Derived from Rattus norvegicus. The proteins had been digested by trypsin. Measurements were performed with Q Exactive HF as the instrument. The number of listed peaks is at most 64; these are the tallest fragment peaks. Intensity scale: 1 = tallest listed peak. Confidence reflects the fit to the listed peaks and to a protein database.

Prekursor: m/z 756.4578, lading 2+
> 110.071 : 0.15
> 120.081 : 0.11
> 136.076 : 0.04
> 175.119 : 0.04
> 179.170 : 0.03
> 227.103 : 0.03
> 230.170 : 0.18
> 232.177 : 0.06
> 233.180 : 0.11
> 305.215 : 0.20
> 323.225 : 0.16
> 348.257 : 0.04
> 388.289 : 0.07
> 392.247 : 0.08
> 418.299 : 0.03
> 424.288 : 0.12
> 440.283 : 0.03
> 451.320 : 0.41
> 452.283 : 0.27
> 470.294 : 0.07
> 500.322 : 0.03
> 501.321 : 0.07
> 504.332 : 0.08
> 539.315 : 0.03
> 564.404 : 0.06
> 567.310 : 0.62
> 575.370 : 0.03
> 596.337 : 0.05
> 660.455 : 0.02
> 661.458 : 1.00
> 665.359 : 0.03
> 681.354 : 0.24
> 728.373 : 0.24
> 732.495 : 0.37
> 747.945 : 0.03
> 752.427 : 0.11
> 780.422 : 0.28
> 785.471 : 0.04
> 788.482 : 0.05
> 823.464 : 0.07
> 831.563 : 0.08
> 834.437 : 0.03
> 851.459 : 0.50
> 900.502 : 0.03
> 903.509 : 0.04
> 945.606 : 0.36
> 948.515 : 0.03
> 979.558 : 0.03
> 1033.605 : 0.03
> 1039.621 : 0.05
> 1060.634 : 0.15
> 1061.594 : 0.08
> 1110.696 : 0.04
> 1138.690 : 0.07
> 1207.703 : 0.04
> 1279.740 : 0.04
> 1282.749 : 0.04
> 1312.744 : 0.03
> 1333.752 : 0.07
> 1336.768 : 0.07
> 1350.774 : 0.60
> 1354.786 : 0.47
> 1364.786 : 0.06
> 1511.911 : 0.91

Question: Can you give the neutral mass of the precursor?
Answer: 1510.901 Da, the result of (m/z minus 1.00728) times 2.

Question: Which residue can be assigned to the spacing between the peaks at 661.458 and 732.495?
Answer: It works out to 71.037, which fits alanine (A) (residue mass 71.037).

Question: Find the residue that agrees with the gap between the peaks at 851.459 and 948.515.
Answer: The gap comes to 97.056. The residue that fits is proline (P), residue mass 97.053.

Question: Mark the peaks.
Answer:
451.320 → y1
564.404 → y2
661.458 → y3
732.495 → y4
831.563 → y5
945.606 → y6
1060.634 → y7
452.283 → b1
567.310 → b2
681.354 → b3
780.422 → b4
851.459 → b5
948.515 → b6
1061.594 → b7
834.437 → b5-NH3
424.288 → a1
539.315 → a2
752.427 → a4
823.464 → a5
1033.605 → a7
747.945 → parent-NH3++
1511.911 → parent
120.081 → imm(F)
305.215 → whole tag

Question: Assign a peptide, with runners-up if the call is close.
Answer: (+304.21)-FN(+0.98)NVAPLK(+304.21), probability 99%

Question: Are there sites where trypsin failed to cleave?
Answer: No, none.

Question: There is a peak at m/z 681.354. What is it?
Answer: mz=681.354; ion=b3; description=the first 3 residues (FNN), charge 1+

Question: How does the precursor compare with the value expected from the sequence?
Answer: That is an error of +0.4 ppm, since the calculated m/z is 756.4575.

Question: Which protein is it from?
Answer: Contactin-associated protein 1 (Cntnap1, P97846), residues 1216 to 1223.